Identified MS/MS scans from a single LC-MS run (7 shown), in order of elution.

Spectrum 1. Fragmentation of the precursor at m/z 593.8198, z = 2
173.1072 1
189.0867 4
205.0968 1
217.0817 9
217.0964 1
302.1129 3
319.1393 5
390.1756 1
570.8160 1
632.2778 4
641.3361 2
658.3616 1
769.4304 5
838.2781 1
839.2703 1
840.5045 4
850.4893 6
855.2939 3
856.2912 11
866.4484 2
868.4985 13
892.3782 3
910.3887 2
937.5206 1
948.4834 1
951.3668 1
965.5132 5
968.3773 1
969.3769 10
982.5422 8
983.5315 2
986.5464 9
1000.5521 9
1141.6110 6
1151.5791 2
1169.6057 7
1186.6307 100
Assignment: AEVRANKVNW [very high, 99%]
Calculated mass: 1185.6255 Da | Cleavages seen: 5 of 9 | Protein's organism: Homo sapiens
Annotated peaks:
173.1072 1 n/a
189.0867 4 n/a
205.0968 1 y1
217.0817 9 n/a
217.0964 1 n/a
302.1129 3 y2-NH3
319.1393 5 y2
390.1756 1 n/a
570.8160 1 n/a
632.2778 4 n/a
641.3361 2 b6
658.3616 1 n/a
769.4304 5 b7
838.2781 1 n/a
839.2703 1 n/a
840.5045 4 a8
850.4893 6 b8-H2O
855.2939 3 n/a
856.2912 11 n/a
866.4484 2 n/a
868.4985 13 b8
892.3782 3 n/a
910.3887 2 n/a
937.5206 1 n/a
948.4834 1 n/a
951.3668 1 n/a
965.5132 5 b9-NH3
968.3773 1 n/a
969.3769 10 n/a
982.5422 8 b9
983.5315 2 n/a
986.5464 9 y8
1000.5521 9 n/a
1141.6110 6 n/a
1151.5791 2 n/a
1169.6057 7 n/a
1186.6307 100 precursor

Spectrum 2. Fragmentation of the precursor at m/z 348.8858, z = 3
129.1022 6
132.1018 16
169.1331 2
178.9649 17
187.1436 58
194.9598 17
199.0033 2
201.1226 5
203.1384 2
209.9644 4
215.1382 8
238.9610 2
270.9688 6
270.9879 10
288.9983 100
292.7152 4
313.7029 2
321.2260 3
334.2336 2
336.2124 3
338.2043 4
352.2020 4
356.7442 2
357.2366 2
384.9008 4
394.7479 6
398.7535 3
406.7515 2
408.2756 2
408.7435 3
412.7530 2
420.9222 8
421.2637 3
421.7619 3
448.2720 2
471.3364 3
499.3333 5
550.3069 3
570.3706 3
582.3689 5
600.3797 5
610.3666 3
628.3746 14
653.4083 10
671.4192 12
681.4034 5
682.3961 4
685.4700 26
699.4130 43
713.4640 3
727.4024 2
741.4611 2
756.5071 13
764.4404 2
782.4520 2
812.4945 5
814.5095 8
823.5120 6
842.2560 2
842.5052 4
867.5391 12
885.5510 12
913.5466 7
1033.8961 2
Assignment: TLKRTIEAL [very high, 99%]
Calculated mass: 1043.6339 Da | Cleavages seen: 6 of 8 | Protein's organism: Homo sapiens
Annotated peaks:
129.1022 6 n/a
132.1018 16 y1
169.1331 2 n/a
178.9649 17 n/a
187.1436 58 a2
194.9598 17 n/a
199.0033 2 n/a
201.1226 5 n/a
203.1384 2 y2
209.9644 4 n/a
215.1382 8 b2
238.9610 2 n/a
270.9688 6 n/a
270.9879 10 n/a
288.9983 100 n/a
292.7152 4 n/a
313.7029 2 n/a
321.2260 3 n/a
334.2336 2 n/a
336.2124 3 n/a
338.2043 4 n/a
352.2020 4 n/a
356.7442 2 n/a
357.2366 2 b6²⁺
384.9008 4 n/a
394.7479 6 n/a
398.7535 3 n/a
406.7515 2 y7-H2O²⁺
408.2756 2 n/a
408.7435 3 n/a
412.7530 2 b7-H2O²⁺
420.9222 8 n/a
421.2637 3 n/a
421.7619 3 b7²⁺
448.2720 2 b8-H2O²⁺
471.3364 3 a4
499.3333 5 b4
550.3069 3 n/a
570.3706 3 n/a
582.3689 5 b5-H2O
600.3797 5 b5
610.3666 3 n/a
628.3746 14 n/a
653.4083 10 n/a
671.4192 12 n/a
681.4034 5 n/a
682.3961 4 n/a
685.4700 26 a6
699.4130 43 n/a
713.4640 3 b6
727.4024 2 n/a
741.4611 2 n/a
756.5071 13 n/a
764.4404 2 n/a
782.4520 2 n/a
812.4945 5 y7-H2O
814.5095 8 a7
823.5120 6 n/a
842.2560 2 n/a
842.5052 4 b7
867.5391 12 n/a
885.5510 12 a8
913.5466 7 b8
1033.8961 2 n/a

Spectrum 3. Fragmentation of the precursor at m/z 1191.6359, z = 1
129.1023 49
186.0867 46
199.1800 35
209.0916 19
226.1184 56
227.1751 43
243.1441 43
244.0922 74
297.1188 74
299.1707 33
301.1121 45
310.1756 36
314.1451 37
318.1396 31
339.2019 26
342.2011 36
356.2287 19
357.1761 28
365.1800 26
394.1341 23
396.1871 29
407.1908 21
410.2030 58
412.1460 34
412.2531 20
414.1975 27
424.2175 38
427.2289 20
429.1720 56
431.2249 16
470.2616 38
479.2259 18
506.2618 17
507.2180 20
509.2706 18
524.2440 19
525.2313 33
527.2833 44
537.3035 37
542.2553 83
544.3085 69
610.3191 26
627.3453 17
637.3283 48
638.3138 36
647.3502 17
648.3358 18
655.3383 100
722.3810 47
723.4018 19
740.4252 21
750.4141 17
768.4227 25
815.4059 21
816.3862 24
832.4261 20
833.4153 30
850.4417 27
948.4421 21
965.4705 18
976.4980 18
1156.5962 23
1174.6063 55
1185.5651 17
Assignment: LLDQGQLNKY [very high, 99%]
Calculated mass: 1190.6295 Da | Cleavages seen: 7 of 9 | Protein's organism: Homo sapiens
Annotated peaks:
129.1023 49 n/a
186.0867 46 n/a
199.1800 35 a2
209.0916 19 n/a
226.1184 56 n/a
227.1751 43 b2
243.1441 43 n/a
244.0922 74 n/a
297.1188 74 n/a
299.1707 33 GQL internal
301.1121 45 DQG internal
310.1756 36 y2
314.1451 37 QGQ internal
318.1396 31 n/a
339.2019 26 n/a
342.2011 36 b3
356.2287 19 LNK internal
357.1761 28 LDQ internal
365.1800 26 n/a
394.1341 23 n/a
396.1871 29 n/a
407.1908 21 n/a
410.2030 58 n/a
412.1460 34 n/a
412.2531 20 n/a
414.1975 27 LDQG internal
424.2175 38 y3
427.2289 20 QGQL internal
429.1720 56 DQGQ internal
431.2249 16 n/a
470.2616 38 b4
479.2259 18 n/a
506.2618 17 n/a
507.2180 20 n/a
509.2706 18 b5-H2O
524.2440 19 n/a
525.2313 33 n/a
527.2833 44 b5
537.3035 37 y4
542.2553 83 n/a
544.3085 69 n/a
610.3191 26 n/a
627.3453 17 a6
637.3283 48 b6-H2O
638.3138 36 b6-NH3
647.3502 17 n/a
648.3358 18 y5-NH3
655.3383 100 b6
722.3810 47 y6
723.4018 19 n/a
740.4252 21 a7
750.4141 17 b7-H2O
768.4227 25 b7
815.4059 21 n/a
816.3862 24 n/a
832.4261 20 n/a
833.4153 30 y7-NH3
850.4417 27 y7
948.4421 21 y8-NH3
965.4705 18 y8
976.4980 18 n/a
1156.5962 23 n/a
1174.6063 55 precursor-NH3
1185.5651 17 n/a

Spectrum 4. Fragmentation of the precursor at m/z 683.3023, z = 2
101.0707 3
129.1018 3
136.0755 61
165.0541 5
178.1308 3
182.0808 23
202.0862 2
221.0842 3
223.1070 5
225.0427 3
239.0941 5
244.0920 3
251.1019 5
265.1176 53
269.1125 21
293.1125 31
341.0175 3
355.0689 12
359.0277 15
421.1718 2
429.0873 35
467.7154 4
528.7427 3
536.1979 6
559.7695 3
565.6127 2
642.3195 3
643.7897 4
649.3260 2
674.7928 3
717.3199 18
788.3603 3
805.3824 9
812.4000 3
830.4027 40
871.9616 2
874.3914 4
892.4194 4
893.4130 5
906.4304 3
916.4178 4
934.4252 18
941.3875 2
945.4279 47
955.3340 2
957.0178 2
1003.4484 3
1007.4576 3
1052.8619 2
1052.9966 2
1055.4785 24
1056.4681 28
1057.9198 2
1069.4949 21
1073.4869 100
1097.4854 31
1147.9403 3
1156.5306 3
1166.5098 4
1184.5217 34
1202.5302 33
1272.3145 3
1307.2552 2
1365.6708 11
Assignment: YEQDIREYSY [very high, 99%]
Calculated mass: 1364.5885 Da | Cleavages seen: 9 of 9 | Protein's organism: Homo sapiens
Annotated peaks:
101.0707 3 immonium Q
129.1018 3 n/a
136.0755 61 immonium Y
165.0541 5 n/a
178.1308 3 n/a
182.0808 23 y1
202.0862 2 n/a
221.0842 3 n/a
223.1070 5 n/a
225.0427 3 n/a
239.0941 5 n/a
244.0920 3 QD internal
251.1019 5 y2-H2O
265.1176 53 a2
269.1125 21 y2
293.1125 31 b2
341.0175 3 n/a
355.0689 12 n/a
359.0277 15 n/a
421.1718 2 b3
429.0873 35 n/a
467.7154 4 b7²⁺
528.7427 3 n/a
536.1979 6 b4
559.7695 3 n/a
565.6127 2 n/a
642.3195 3 n/a
643.7897 4 n/a
649.3260 2 n/a
674.7928 3 precursor-NH3²⁺
717.3199 18 y5
788.3603 3 b6-NH3
805.3824 9 b6
812.4000 3 y6-H2O
830.4027 40 y6
871.9616 2 n/a
874.3914 4 n/a
892.4194 4 n/a
893.4130 5 n/a
906.4304 3 a7
916.4178 4 b7-H2O
934.4252 18 b7
941.3875 2 n/a
945.4279 47 y7
955.3340 2 n/a
957.0178 2 n/a
1003.4484 3 n/a
1007.4576 3 n/a
1052.8619 2 n/a
1052.9966 2 n/a
1055.4785 24 y8-H2O
1056.4681 28 y8-NH3
1057.9198 2 n/a
1069.4949 21 a8
1073.4869 100 y8
1097.4854 31 b8
1147.9403 3 n/a
1156.5306 3 a9
1166.5098 4 b9-H2O
1184.5217 34 b9
1202.5302 33 y9
1272.3145 3 n/a
1307.2552 2 n/a
1365.6708 11 n/a

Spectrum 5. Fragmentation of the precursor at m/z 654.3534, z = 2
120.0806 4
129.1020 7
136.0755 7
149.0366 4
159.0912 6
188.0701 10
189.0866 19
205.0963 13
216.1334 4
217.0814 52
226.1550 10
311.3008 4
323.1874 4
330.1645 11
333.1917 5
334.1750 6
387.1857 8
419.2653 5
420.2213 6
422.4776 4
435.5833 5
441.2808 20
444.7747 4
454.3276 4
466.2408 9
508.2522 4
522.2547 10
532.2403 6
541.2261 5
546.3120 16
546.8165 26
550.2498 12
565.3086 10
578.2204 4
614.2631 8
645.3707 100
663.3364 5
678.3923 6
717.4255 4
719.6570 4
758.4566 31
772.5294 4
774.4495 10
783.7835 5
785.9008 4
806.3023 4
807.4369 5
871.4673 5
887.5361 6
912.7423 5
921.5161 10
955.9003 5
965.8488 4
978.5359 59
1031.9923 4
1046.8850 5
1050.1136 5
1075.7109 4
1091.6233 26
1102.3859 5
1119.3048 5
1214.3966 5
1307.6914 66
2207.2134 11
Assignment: SELGYIPKSKW [very high, 99%]
Calculated mass: 1306.6921 Da | Cleavages seen: 8 of 10 | Protein's organism: Homo sapiens
Annotated peaks:
120.0806 4 n/a
129.1020 7 n/a
136.0755 7 immonium Y
149.0366 4 n/a
159.0912 6 immonium W
188.0701 10 n/a
189.0866 19 a2
205.0963 13 y1
216.1334 4 KS internal
217.0814 52 b2
226.1550 10 PK internal
311.3008 4 n/a
323.1874 4 y5²⁺
330.1645 11 b3
333.1917 5 y2
334.1750 6 LGY internal
387.1857 8 b4
419.2653 5 n/a
420.2213 6 y3
422.4776 4 n/a
435.5833 5 n/a
441.2808 20 PKSK internal
444.7747 4 n/a
454.3276 4 n/a
466.2408 9 n/a
508.2522 4 n/a
522.2547 10 a5
532.2403 6 b5-H2O
541.2261 5 n/a
546.3120 16 y9²⁺
546.8165 26 n/a
550.2498 12 b5
565.3086 10 n/a
578.2204 4 n/a
614.2631 8 n/a
645.3707 100 y5
663.3364 5 b6
678.3923 6 n/a
717.4255 4 n/a
719.6570 4 n/a
758.4566 31 y6
772.5294 4 n/a
774.4495 10 n/a
783.7835 5 n/a
785.9008 4 n/a
806.3023 4 n/a
807.4369 5 n/a
871.4673 5 n/a
887.5361 6 n/a
912.7423 5 n/a
921.5161 10 y7
955.9003 5 n/a
965.8488 4 n/a
978.5359 59 y8
1031.9923 4 n/a
1046.8850 5 n/a
1050.1136 5 n/a
1075.7109 4 n/a
1091.6233 26 y9
1102.3859 5 n/a
1119.3048 5 n/a
1214.3966 5 n/a
1307.6914 66 precursor
2207.2134 11 n/a

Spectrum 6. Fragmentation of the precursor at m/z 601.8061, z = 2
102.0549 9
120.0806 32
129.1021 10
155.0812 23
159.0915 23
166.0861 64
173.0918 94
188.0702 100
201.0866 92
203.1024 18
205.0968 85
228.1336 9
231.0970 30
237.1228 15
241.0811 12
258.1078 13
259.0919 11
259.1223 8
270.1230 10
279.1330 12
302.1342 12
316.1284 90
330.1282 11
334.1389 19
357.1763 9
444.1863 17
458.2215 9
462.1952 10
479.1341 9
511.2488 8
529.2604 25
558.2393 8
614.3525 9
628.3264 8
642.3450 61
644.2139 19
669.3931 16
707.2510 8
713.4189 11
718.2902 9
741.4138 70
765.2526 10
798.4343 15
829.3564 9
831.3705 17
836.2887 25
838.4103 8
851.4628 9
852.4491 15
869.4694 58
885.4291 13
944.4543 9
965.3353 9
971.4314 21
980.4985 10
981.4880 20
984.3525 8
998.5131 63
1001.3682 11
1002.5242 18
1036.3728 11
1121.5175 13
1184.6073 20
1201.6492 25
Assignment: AESQLVLQEW [very high, 99%]
Calculated mass: 1201.5979 Da | Cleavages seen: 6 of 9 | Protein's organism: Homo sapiens
Annotated peaks:
102.0549 9 immonium E
120.0806 32 n/a
129.1021 10 n/a
155.0812 23 n/a
159.0915 23 immonium W
166.0861 64 n/a
173.0918 94 a2
188.0702 100 n/a
201.0866 92 b2
203.1024 18 n/a
205.0968 85 y1
228.1336 9 n/a
231.0970 30 n/a
237.1228 15 n/a
241.0811 12 n/a
258.1078 13 QE internal
259.0919 11 n/a
259.1223 8 n/a
270.1230 10 n/a
279.1330 12 n/a
302.1342 12 n/a
316.1284 90 y2-H2O
330.1282 11 n/a
334.1389 19 y2
357.1763 9 n/a
444.1863 17 y3-H2O
458.2215 9 ESQL internal
462.1952 10 y3
479.1341 9 n/a
511.2488 8 b5-H2O
529.2604 25 b5
558.2393 8 n/a
614.3525 9 n/a
628.3264 8 b6
642.3450 61 n/a
644.2139 19 n/a
669.3931 16 n/a
707.2510 8 n/a
713.4189 11 a7
718.2902 9 n/a
741.4138 70 b7
765.2526 10 n/a
798.4343 15 n/a
829.3564 9 n/a
831.3705 17 n/a
836.2887 25 n/a
838.4103 8 n/a
851.4628 9 b8-H2O
852.4491 15 b8-NH3
869.4694 58 b8
885.4291 13 n/a
944.4543 9 n/a
965.3353 9 n/a
971.4314 21 n/a
980.4985 10 b9-H2O
981.4880 20 b9-NH3
984.3525 8 n/a
998.5131 63 b9
1001.3682 11 n/a
1002.5242 18 y8
1036.3728 11 n/a
1121.5175 13 n/a
1184.6073 20 n/a
1201.6492 25 n/a

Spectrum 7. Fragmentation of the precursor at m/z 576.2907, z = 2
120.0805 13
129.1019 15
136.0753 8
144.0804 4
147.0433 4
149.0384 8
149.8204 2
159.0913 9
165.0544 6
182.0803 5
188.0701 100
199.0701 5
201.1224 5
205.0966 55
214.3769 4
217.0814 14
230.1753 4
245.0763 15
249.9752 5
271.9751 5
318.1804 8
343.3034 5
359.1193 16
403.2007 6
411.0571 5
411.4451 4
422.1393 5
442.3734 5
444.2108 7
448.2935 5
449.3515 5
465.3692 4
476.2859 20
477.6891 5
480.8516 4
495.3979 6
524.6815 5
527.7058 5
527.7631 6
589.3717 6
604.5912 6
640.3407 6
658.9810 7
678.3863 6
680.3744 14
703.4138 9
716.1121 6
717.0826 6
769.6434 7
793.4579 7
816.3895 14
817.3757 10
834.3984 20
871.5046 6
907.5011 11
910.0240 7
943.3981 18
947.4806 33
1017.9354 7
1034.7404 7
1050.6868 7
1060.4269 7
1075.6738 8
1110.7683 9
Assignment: DENIKSFIW [very high, 99%]
Calculated mass: 1150.5659 Da | Cleavages seen: 5 of 8 | Protein's organism: Homo sapiens
Annotated peaks:
120.0805 13 immonium F
129.1019 15 n/a
136.0753 8 n/a
144.0804 4 n/a
147.0433 4 n/a
149.0384 8 n/a
149.8204 2 n/a
159.0913 9 immonium W
165.0544 6 n/a
182.0803 5 n/a
188.0701 100 n/a
199.0701 5 n/a
201.1224 5 n/a
205.0966 55 y1
214.3769 4 n/a
217.0814 14 a2
230.1753 4 n/a
245.0763 15 b2
249.9752 5 n/a
271.9751 5 n/a
318.1804 8 y2
343.3034 5 n/a
359.1193 16 b3
403.2007 6 n/a
411.0571 5 n/a
411.4451 4 n/a
422.1393 5 n/a
442.3734 5 n/a
444.2108 7 n/a
448.2935 5 n/a
449.3515 5 n/a
465.3692 4 n/a
476.2859 20 IKSF internal
477.6891 5 n/a
480.8516 4 n/a
495.3979 6 n/a
524.6815 5 n/a
527.7058 5 n/a
527.7631 6 n/a
589.3717 6 n/a
604.5912 6 n/a
640.3407 6 n/a
658.9810 7 n/a
678.3863 6 n/a
680.3744 14 y5
703.4138 9 n/a
716.1121 6 n/a
717.0826 6 n/a
769.6434 7 n/a
793.4579 7 y6
816.3895 14 b7-H2O
817.3757 10 b7-NH3
834.3984 20 b7
871.5046 6 n/a
907.5011 11 y7
910.0240 7 n/a
943.3981 18 n/a
947.4806 33 b8
1017.9354 7 n/a
1034.7404 7 n/a
1050.6868 7 n/a
1060.4269 7 n/a
1075.6738 8 n/a
1110.7683 9 n/a

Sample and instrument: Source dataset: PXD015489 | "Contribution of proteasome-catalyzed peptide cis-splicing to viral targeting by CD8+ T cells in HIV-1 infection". Species of origin: Homo sapiens. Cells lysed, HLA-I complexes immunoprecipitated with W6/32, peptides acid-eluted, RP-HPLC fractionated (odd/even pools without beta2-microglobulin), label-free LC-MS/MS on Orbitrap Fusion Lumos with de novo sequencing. Measurement was carried out with no protease digestion. Instrument of acquisition: Orbitrap Fusion Lumos.